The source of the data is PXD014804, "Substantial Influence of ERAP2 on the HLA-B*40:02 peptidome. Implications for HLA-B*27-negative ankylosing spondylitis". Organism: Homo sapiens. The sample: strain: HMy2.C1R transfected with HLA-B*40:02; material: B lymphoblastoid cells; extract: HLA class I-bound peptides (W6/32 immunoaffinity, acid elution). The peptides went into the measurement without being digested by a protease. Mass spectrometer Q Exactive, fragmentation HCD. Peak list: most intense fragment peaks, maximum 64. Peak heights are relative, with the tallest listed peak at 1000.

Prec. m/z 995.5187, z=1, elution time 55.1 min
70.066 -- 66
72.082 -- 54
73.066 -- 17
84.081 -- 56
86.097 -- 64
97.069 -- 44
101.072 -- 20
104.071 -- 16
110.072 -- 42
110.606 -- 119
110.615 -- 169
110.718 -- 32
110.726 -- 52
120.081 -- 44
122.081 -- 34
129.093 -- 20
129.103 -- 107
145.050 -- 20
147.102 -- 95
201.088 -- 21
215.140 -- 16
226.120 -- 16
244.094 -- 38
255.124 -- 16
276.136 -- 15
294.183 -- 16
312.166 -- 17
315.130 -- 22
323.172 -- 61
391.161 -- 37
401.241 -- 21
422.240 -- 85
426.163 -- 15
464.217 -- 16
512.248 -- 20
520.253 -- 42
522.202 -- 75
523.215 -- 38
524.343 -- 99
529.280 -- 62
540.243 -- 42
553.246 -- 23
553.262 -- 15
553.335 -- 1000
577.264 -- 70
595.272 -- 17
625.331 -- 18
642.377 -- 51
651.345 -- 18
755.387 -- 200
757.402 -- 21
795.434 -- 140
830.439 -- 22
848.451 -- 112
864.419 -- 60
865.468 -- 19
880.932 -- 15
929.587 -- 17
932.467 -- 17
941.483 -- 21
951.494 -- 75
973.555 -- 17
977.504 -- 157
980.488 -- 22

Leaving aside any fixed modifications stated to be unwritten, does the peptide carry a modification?
None to report.

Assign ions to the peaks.
y_5+ 553.335
b_3+ 315.130
b_5+ 540.243
b_8+ 864.419
b_4-NH3+ 426.163
b_5-NH3+ 523.215
a_1+ 101.072
a_5+ 512.248
prec-H2O+ 977.504
int QPP 323.172
int PPQV 422.240
imm. P 70.066
imm. V 72.082
imm. L/I 86.097

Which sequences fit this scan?
QEGQPPQVL, probability 0.90

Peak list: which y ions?
y5.

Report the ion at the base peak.
Peak at m/z 553.335, assigned y_5+: the last 5 residues (PPQVL), charge 1+.